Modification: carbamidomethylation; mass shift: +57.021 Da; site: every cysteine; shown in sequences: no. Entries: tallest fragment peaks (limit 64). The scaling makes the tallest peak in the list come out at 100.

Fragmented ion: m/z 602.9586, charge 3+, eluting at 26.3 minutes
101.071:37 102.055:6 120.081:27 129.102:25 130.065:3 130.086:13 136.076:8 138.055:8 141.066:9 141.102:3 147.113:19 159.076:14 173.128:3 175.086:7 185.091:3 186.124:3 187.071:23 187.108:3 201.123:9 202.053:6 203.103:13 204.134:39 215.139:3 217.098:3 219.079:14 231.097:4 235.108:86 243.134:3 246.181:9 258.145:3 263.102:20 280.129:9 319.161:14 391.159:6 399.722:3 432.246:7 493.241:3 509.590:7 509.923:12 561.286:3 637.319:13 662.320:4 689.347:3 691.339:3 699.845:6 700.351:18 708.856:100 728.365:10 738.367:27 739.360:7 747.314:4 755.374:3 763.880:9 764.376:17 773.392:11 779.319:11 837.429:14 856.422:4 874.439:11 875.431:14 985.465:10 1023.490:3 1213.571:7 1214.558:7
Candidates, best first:
  DFQPSRSTAQQELDGK (99%)
Mods: none
Molecular formula: C75H119N23O29
Theoretical neutral mass: 1805.8544 Da
Intensity explained: 59%
Cleavages seen: 8 of 15
Protein match: Coatomer subunit beta' (COPB2, P35606)
Measured neutral mass: 1805.854 Da
Residues the ladder does not order: D1-F2, P4-Q10
Peak assignments:
ion	m/z
Q immonium	101.071
E immonium	102.055
F immonium	120.081
y1-H2O	129.102
y1-NH3	130.086
y1	147.113
internal-PS	185.091
y2-H2O	186.124
y2-NH3	187.108
y2	204.134
internal-EL-CO	215.139
a2	235.108
internal-EL	243.134
b2	263.102
y3	319.161
b3	391.159
y4	432.246
y5	561.286
y6	689.347
y13-H2O²⁺	699.845
y13-NH3²⁺	700.351
y13²⁺	708.856
y14-H2O²⁺	763.880
y14-NH3²⁺	764.376

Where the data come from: The sample comes from Homo sapiens. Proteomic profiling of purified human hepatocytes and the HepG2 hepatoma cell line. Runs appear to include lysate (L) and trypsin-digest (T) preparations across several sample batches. Sample details: method: Q Exactive, LC-MS/MS. Proteolytic enzyme: trypsin. Ions fragmented via HCD.